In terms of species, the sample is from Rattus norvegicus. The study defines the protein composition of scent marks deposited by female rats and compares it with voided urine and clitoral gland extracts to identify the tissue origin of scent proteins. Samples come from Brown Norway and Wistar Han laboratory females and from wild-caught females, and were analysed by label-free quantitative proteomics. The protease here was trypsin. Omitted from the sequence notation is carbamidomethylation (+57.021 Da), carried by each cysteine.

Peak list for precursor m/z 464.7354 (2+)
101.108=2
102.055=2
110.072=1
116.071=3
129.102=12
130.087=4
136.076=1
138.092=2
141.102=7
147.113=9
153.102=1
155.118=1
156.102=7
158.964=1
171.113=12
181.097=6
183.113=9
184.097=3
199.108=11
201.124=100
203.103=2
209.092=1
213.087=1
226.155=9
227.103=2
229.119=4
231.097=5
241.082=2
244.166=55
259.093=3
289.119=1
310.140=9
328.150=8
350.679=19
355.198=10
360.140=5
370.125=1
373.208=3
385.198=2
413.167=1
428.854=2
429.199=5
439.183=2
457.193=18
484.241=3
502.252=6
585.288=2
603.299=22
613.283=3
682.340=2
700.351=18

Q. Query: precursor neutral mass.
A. The value is 927.456 Da, the product of (m/z − 1.00728) and 2.

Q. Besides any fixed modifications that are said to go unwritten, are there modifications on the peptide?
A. Modifications to report: none.

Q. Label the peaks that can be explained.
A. 147.113: y1 +K | 244.166: y2 +P | 373.208: y3 +E | 502.252: y4 +E | 603.299: y5 +T | 700.351: y6 +P | 350.679: y6(2+) | 229.119: b2 +DL | 129.102: y1-18 | 130.087: y1-17 | 226.155: y2-18 | 355.198: y3-18 | 484.241: y4-18 | 585.288: y5-18 | 682.340: y6-18 | 201.124: a2 | 171.113: int PT-28 | 181.097: int PT-18 | 199.108: int PT | 203.103: int TE-28 | 209.092: int EP-18 | 213.087: int TE-18 | 227.103: int EP | 231.097: int TE | 241.082: int EE-18 | 259.093: int EE | 310.140: int PTE-18 | 328.150: int PTE | 360.140: int TEE | 457.193: int PTEE | 101.108: imm(K) | 102.055: imm(E)

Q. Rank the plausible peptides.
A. {"DLPTEEPK": 0.99}